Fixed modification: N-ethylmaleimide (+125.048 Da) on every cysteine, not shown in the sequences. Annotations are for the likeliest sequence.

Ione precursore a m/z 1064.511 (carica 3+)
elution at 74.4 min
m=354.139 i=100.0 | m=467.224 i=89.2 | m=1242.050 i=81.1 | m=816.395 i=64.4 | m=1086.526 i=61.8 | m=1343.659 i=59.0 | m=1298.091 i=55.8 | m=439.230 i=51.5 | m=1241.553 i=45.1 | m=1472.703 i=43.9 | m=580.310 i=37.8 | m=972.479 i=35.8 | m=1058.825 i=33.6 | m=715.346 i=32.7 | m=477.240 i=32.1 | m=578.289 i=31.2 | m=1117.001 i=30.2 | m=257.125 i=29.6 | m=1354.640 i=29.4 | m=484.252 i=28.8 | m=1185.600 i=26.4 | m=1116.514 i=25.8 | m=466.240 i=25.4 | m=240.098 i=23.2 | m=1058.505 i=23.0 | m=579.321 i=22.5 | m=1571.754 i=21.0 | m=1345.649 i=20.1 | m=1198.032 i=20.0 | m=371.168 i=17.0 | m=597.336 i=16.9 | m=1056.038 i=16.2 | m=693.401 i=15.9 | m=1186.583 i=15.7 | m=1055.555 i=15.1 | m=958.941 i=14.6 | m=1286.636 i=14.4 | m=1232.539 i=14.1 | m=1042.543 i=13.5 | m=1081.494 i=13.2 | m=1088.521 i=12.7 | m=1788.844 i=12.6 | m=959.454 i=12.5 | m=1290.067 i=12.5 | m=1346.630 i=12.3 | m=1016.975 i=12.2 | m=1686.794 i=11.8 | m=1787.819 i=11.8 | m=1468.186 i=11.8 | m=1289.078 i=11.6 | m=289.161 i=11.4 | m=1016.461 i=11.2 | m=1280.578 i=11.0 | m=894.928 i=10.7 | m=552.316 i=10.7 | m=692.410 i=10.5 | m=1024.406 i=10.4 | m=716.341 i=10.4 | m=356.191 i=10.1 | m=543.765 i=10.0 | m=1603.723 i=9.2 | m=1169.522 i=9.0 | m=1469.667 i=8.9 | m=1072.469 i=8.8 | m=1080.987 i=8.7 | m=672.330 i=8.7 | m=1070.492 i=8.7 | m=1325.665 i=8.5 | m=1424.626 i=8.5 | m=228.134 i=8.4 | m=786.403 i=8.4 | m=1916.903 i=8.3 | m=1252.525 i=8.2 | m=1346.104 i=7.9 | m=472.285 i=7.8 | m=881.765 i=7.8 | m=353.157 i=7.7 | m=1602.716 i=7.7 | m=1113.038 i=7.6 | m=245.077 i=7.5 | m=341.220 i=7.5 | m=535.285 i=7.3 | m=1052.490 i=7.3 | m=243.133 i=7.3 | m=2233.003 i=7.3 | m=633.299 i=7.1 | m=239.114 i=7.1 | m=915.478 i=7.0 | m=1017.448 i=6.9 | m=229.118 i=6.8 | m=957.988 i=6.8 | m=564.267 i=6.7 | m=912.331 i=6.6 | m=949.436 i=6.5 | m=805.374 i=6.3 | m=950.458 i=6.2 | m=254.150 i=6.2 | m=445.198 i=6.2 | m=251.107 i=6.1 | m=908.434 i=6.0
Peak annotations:
289.161 → y3 +GGR
477.240 → y5 +ST
578.289 → y6 +T
715.346 → y7 +H
816.395 → y8 +T
915.478 → y9 +V
972.479 → y10 +G
1086.526 → y11 +N
543.765 → y11^2+
1185.600 → y12 +V
1286.636 → y13 +T
1343.659 → y14 +G
672.330 → y14^2+
1472.703 → y15 +E
1571.754 → y16 +V
786.403 → y16^2+
1686.794 → y17 +D
1787.819 → y18 +T
1916.903 → y19 +E
958.941 → y19^2+
1016.461 → y20^2+ +D
1080.987 → y21^2+ +E
1116.514 → y22^2+ +A
1198.032 → y23^2+ +Y
1241.553 → y24^2+ +S
1298.091 → y25^2+ +L
1354.640 → y26^2+ +I
1468.186 → y28^2+ +NL
257.125 → b2 +QQ
371.168 → b3 +N
484.252 → b4 +L
597.336 → b5 +I
1325.665 → y14-18
1072.469 → y21-17^2+
1232.539 → y24-18^2+
1289.078 → y25-18^2+
1345.649 → y26-18^2+
1346.104 → y26-17^2+
239.114 → b2-18
240.098 → b2-17
353.157 → b3-18
354.139 → b3-17
466.240 → b4-18
467.224 → b4-17
579.321 → b5-18
580.310 → b5-17
692.410 → b6-18
693.401 → b6-17
1602.716 → b14-18
1603.723 → b14-17
1058.505 → precursor-18^3+
1058.825 → precursor-17^3+
228.134 → int. NL
229.118 → int. VE
245.077 → int. ED
341.220 → int. NLI
356.191 → int. QNL
439.230 → int. VTHT
1081.494 → y21^2+ 13C
1242.050 → y24^2+ 13C
Call: QQNLILSYAEDETDVEGTVNGVTHTSTGGR (confidence 99%)
Modified residues: none | Chemical formula: C132H211N39O53 | Monoisotopic mass: 3190.5014 Da | Bonds covered: 25 of 29 | Observed mass: 3190.511 Da | Stretches of unproven order: S26-T27, G28-R30

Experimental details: Organism(s): Rattus norvegicus. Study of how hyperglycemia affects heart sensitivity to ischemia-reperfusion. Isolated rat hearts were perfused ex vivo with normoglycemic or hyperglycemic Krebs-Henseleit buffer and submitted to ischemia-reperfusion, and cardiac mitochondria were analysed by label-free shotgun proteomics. Sample conditions: material: cardiac mitochondria; treatment: ex vivo ischemia-reperfusion; medium: hyperglycemic Krebs-Henseleit buffer. Protein cleavage by trypsin. What were the spectra measured on? Q Exactive HF.